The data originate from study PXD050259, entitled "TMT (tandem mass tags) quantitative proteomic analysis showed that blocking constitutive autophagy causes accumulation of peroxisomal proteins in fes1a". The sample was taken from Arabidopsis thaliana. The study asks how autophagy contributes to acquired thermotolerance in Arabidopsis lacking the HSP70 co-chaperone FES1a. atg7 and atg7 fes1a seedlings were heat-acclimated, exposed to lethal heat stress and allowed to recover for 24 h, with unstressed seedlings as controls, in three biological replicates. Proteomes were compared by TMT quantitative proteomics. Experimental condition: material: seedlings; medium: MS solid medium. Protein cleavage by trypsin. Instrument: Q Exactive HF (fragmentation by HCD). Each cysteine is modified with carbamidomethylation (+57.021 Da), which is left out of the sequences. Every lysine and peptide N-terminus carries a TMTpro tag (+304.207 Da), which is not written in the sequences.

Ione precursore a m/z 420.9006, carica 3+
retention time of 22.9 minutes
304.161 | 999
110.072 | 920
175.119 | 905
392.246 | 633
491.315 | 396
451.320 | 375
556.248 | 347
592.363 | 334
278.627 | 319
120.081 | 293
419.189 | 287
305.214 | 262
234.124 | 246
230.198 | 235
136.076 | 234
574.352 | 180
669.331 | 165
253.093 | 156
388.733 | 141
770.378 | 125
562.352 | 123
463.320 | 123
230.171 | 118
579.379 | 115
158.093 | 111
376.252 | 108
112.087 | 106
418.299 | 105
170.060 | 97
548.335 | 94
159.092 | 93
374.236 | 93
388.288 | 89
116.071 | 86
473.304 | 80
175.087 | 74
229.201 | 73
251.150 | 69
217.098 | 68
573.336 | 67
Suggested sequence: SVTLHDER [firm]
Mods: only the fixed ones; Molecular formula: C47[13C]7H90N14[15N]2O18; Theoretical neutral mass: 1259.6795 Da; Error: +0.4 ppm; Backbone bonds with an ion: 7 of 7; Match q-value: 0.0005; Observed mass: 1259.680 Da; Order not shown by the fragments: none
Peak labels:
y1 175.119
y2 304.161
y3 419.189
y4 556.248
y4²⁺ 278.627
y5 669.331
y6 770.378
b1 392.246
b2 491.315
b3 592.363
y1-NH3 158.093
b2-H2O 473.304
b3-H2O 574.352
a2 463.320
int. LH 251.150
int. HD 253.093
imm. H 110.072
imm. R-NH3 112.087
cleaved tag 305.214